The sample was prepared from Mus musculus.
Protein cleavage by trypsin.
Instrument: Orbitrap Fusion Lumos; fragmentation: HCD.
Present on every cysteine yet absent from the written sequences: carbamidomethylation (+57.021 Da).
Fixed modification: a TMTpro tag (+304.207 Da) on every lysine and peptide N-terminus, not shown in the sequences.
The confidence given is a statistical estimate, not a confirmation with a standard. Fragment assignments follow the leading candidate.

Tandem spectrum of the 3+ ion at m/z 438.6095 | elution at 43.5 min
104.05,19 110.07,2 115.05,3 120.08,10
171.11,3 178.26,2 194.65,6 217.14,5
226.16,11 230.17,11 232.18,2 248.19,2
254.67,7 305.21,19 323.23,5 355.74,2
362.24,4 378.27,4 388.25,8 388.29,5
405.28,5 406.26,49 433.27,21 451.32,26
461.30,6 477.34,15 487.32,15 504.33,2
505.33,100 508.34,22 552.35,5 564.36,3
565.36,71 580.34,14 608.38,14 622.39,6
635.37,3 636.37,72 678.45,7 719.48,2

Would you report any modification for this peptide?
No, none.

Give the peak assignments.
imm(M) 104.05
internal GG 115.05
internal IG 171.11
y1++ 226.16
y2++ 254.67
intact tag 305.21
a1+ 378.27
b1+ 406.26
y1+ 451.32
a2+ 477.34
b2-H2O+ 487.32
b2+ 505.33
y2+ 508.34
y3+ 565.36
a3+ 608.38
b3+ 636.37
y4+ 678.45

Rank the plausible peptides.
TVMIGGK
Assignment confidence: 0.99
Alternatives: none

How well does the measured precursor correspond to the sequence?
Computed m/z 438.6084, giving +2.5 ppm error.